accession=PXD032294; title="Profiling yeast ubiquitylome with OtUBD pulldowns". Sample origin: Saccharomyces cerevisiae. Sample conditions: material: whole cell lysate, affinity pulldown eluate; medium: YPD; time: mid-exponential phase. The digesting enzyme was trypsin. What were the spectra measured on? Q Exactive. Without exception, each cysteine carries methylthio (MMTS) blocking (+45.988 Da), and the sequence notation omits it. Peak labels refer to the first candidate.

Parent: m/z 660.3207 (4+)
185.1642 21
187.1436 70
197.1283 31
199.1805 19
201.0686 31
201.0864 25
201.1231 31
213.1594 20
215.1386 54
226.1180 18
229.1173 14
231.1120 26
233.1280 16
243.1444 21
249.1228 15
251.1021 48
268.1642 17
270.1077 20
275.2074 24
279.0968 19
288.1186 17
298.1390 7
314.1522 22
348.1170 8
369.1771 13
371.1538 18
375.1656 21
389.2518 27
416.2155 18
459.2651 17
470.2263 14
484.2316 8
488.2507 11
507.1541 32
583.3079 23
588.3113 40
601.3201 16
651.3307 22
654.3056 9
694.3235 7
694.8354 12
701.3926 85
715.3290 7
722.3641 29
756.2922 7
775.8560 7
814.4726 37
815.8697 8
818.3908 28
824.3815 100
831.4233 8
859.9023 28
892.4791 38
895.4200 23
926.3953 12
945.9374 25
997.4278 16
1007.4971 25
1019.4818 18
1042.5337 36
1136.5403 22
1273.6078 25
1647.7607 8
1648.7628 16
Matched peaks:
| m/z | ion |
|---|---|
| 275.21 | y2 |
| 389.25 | y3 |
| 651.33 | y5 |
| 722.36 | y6 |
| 892.48 | y8 |
| 1007.50 | y9 |
| 1136.54 | y10 |
| 1273.61 | y11 |
| 694.32 | y12++ |
| 775.86 | y13++ |
| 1647.76 | y14 |
| 824.38 | y14++ |
| 859.90 | y15++ |
| 895.42 | y16++ |
| 945.94 | y17++ |
| 1019.48 | y18++ |
| 215.14 | b2 |
| 601.32 | b6 |
| 815.87 | y14-NH3++ |
| 197.13 | b2-H2O |
| 268.16 | b3-H2O |
| 484.23 | b5-H2O |
| 583.31 | b6-H2O |
| 831.42 | b8-H2O |
| 187.14 | a2 |
| 201.09 | AE internal |
| 231.11 | FT-H2O internal |
| 243.14 | NK internal |
| 249.12 | FT internal |
| 270.11 | AES-H2O internal |
| 288.12 | AES internal |
| 375.17 | PYN internal |
| 756.29 | PYNHEN[+0.9840] internal |
Possible sequences:
1) ITAESVFTAAPYNHEN[+0.9840]GIACINKK	99%
Formula: C115H180N30O37S2; Monoisotopic mass: 2637.2567 Da; Share of listed intensity explained: 54%; Cleavages seen: 16 of 23; Residues whose order the peaks leave open: I1-T2, A3-V6, G17-I18, C20-I21